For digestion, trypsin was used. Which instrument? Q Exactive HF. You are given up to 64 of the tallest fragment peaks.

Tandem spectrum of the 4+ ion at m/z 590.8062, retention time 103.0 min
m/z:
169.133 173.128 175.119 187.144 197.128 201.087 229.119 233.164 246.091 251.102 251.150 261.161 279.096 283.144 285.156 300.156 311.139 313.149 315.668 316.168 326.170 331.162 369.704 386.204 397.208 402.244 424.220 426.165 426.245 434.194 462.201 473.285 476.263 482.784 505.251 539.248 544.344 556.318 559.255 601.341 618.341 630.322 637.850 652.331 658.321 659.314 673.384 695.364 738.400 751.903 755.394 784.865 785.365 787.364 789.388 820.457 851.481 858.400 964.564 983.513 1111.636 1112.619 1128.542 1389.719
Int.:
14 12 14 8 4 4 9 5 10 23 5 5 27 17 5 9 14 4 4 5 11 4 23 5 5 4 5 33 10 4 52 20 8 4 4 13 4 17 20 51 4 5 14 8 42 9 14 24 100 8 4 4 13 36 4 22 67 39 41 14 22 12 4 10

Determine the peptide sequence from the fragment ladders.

Precursor m/z 590.8062, charge 4+, neutral mass 2359.196 Da.

Starting from water plus a proton (19.018), the y series reads from the C-terminus:
y1 175.119: +156.101 = R
y3 402.244: +227.125 = a gap consistent with A + R, or L/I + N, or Q + V
y4 473.285: +71.041 = A
y5 601.341: +128.056 = Q
y6 738.400: +137.059 = H
y7 851.481: +113.081 = L/I
y8 964.564: +113.083 = L/I
y9 1111.636: +147.072 = F
y11 1389.719: +278.083 = a gap consistent with D + Y, or M + M(+15.99)
From the final y ion to the whole peptide (MH+): 970.48 = a gap, not read here

b series read N-terminus first; origin at a proton (1.007):
b ion 331.162: +330.155 = a gap, not read here
b ion 462.201: +131.039 = M
b ion 559.255: +97.054 = P
b ion 658.321: +99.066 = V
b ion 787.364: +129.043 = E
b ion 858.400: +71.036 = A

The complement of y 1389.719 lies 113.09 from b 858.400: L/I

The steps fix <gap 330.155>MPVEAL<gap 278.083>FLLHQA<gap 227.125>R, where a mass stands for residues that they leave open. Read L as L or I.

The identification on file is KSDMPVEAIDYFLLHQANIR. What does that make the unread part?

The gap of 330.155 is KSD, calculated 330.154.
The gap of 278.083 is DY, calculated 278.090.
The gap of 227.125 is NI, calculated 227.127.
The peptide's calculated mass is 2359.199 Da.

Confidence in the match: near certain
Peak labels: 169.133 is internal-PV-CO | 175.119 is y1 | 197.128 is internal-PV | 201.087 is internal-EA | 229.119 is internal-VE | 233.164 is internal-FL-CO | 251.102 is internal-DY-CO | 251.150 is internal-LH | 261.161 is internal-FL | 279.096 is internal-DY | 283.144 is internal-YF-CO | 300.156 is internal-VEA | 311.139 is internal-YF | 313.149 is b3-H2O | 326.170 is internal-PVE | 331.162 is b3 | 369.704 is y6 2+ | 397.208 is internal-PVEA | 402.244 is y3 | 424.220 is internal-YFL | 426.165 is internal-DYF | 426.245 is y7 2+ | 462.201 is b4 | 473.285 is y4 | 482.784 is y8 2+ | 539.248 is internal-IDYF | 556.318 is y9 2+ | 559.255 is b5 | 601.341 is y5 | 637.850 is y10 2+ | 658.321 is b6 | 695.364 is y11 2+ | 738.400 is y6 | 751.903 is y12 2+ | 787.364 is b7 | 851.481 is y7 | 858.400 is b8 | 964.564 is y8 | 1111.636 is y9 | 1389.719 is y11
Probably co-isolated: SSSATIELYFENGLLK (3+, m/z 591.31): 544.344 is y5 | 673.384 is y6 | 820.457 is y7 | 983.513 is y8